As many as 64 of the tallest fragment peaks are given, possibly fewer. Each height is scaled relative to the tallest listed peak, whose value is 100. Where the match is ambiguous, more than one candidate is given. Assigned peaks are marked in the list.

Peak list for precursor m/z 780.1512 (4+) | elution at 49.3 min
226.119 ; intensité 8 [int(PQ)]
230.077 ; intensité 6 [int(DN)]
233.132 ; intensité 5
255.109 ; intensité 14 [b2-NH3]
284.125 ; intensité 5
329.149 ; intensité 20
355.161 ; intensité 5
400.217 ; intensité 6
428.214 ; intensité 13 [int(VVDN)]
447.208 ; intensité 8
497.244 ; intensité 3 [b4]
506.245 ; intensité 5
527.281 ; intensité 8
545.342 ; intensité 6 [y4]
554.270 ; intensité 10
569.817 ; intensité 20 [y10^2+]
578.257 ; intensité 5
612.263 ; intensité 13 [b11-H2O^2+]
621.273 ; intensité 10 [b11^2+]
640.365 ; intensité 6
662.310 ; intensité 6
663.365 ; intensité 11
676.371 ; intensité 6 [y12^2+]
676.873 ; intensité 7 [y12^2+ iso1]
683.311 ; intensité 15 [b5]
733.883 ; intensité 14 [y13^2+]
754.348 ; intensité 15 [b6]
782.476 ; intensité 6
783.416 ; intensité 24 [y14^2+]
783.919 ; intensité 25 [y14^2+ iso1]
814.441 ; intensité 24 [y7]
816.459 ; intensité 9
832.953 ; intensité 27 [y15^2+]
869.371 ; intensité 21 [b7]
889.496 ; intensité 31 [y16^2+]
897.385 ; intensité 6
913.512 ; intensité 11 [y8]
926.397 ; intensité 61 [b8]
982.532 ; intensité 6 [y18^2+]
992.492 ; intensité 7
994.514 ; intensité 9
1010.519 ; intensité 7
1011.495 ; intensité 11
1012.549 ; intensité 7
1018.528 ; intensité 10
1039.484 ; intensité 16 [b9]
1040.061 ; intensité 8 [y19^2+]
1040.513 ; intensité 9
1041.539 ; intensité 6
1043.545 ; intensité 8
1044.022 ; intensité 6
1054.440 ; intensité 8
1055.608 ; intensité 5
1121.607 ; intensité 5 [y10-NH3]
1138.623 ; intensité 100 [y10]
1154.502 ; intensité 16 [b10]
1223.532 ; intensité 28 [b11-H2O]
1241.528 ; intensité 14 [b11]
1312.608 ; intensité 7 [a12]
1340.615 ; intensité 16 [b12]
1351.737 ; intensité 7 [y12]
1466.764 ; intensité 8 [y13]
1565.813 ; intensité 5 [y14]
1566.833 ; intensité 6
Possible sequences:
- DRPQE[Carbamidomethyl]ADGIDSVIVVDNVPQVGPDRLEK, 25%
- D[Carbamidomethyl]RPQEADGIDSVIVVDNVPQVGPDRLEK, 10%
- [Carbamidomethyl]-DRPQEADGIDSVIVVDNVPQVGPDRLEK, 10%
- anything else, 55%

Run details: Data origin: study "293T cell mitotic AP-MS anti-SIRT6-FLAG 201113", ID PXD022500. The sample originates from Homo sapiens. Sample details: strain: HEK293T; material: cells; treatment: paclitaxel (mitotic arrest); time: mitosis; medium: DMEM with 10% fetal bovine serum; extract: anti-FLAG immunoprecipitation, in-gel digest. The protease here was trypsin. Acquisition details: instrument Q Exactive HF, fragmentation HCD.